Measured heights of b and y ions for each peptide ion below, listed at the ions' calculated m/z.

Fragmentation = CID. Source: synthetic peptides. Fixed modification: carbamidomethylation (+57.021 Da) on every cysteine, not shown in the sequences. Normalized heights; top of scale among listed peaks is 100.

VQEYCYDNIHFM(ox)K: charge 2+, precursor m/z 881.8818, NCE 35
BEGIN PEAKS
294.148 = 11.0 "y2"
357.177 = 26.0 "b3"
403.205 = 2.0 "y6++"
441.217 = 39.0 "y3"
460.718 = 1.0 "y7++"
520.240 = 12.0 "b4"
542.250 = 1.0 "y8++"
578.276 = 75.0 "y4"
622.265 = 11.0 "y9++"
661.777 = 3.0 "b10++"
680.271 = 13.0 "b5"
691.360 = 15.0 "y5"
703.797 = 29.0 "y10++"
735.311 = 9.0 "b11++"
768.318 = 100.0 "y11++"
805.403 = 64.0 "y6"
808.829 = 19.0 "b12++"
832.348 = 36.0 "y12++"
843.334 = 12.0 "b6"
920.429 = 42.0 "y7"
958.361 = 34.0 "b7"
1072.404 = 8.0 "b8"
1083.493 = 65.0 "y8"
1185.488 = 43.0 "b9"
1243.523 = 75.0 "y9"
1322.547 = 66.0 "b10"
1406.587 = 65.0 "y10"
1469.615 = 28.0 "b11"
1535.629 = 46.0 "y11"
1616.651 = 6.0 "b12"
END PEAKS

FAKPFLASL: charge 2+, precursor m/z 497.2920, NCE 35
BEGIN PEAKS
219.134 = 51.0 "y2"
290.171 = 8.0 "y3"
347.208 = 11.0 "b3"
388.239 = 8.0 "y7++"
403.255 = 3.0 "y4"
431.745 = 77.0 "b8++"
591.329 = 4.0 "b5"
647.376 = 25.0 "y6"
704.413 = 23.0 "b6"
775.471 = 100.0 "y7"
846.508 = 2.0 "y8"
862.482 = 26.0 "b8"
END PEAKS

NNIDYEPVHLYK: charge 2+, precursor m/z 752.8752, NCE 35
BEGIN PEAKS
229.093 = 13.0 "b2"
310.176 = 9.0 "y2"
342.177 = 23.0 "b3"
423.260 = 15.0 "y3"
457.204 = 16.0 "b4"
524.777 = 5.0 "y8++"
541.749 = 3.0 "b9++"
560.319 = 20.0 "y4"
582.290 = 6.0 "y9++"
598.291 = 1.0 "b10++"
620.267 = 10.0 "b5"
638.832 = 22.0 "y10++"
659.388 = 2.0 "y5"
679.822 = 3.0 "b11++"
695.854 = 10.0 "y11++"
756.440 = 7.0 "y6"
885.483 = 37.0 "y7"
945.431 = 5.0 "b8"
1048.546 = 47.0 "y8"
1082.490 = 12.0 "b9"
1163.573 = 100.0 "y9"
1195.574 = 13.0 "b10"
1276.657 = 21.0 "y10"
1358.638 = 9.0 "b11"
END PEAKS

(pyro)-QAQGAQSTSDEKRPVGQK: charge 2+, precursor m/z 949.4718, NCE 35
BEGIN PEAKS
311.135 = 37.0 "b3"
332.193 = 10.0 "y3"
368.156 = 93.0 "b4"
431.261 = 2.0 "y4"
439.194 = 69.0 "b5"
528.314 = 52.0 "y5"
528.793 = 10.0 "y9++"
567.252 = 18.0 "b6"
572.309 = 2.0 "y10++"
622.833 = 3.0 "y11++"
654.284 = 25.0 "b7"
666.349 = 25.0 "y12++"
684.415 = 65.0 "y6"
685.818 = 13.0 "b13++"
730.379 = 20.0 "y13++"
755.332 = 1.0 "b8"
765.897 = 14.0 "y14++"
783.879 = 11.0 "b15++"
794.408 = 43.0 "y15++"
812.510 = 100.0 "y7"
842.364 = 3.0 "b9"
858.437 = 9.0 "y16++"
876.419 = 71.0 "b17++"
893.956 = 3.0 "y17++"
941.553 = 87.0 "y8"
1056.580 = 28.0 "y9"
1086.433 = 2.0 "b11"
1143.612 = 53.0 "y10"
1244.659 = 40.0 "y11"
1331.691 = 59.0 "y12"
1370.630 = 68.0 "b13"
1459.750 = 10.0 "y13"
1467.682 = 2.0 "b14"
1530.787 = 3.0 "y14"
1566.751 = 21.0 "b15"
1587.808 = 2.0 "y15"
1623.772 = 3.0 "b16"
END PEAKS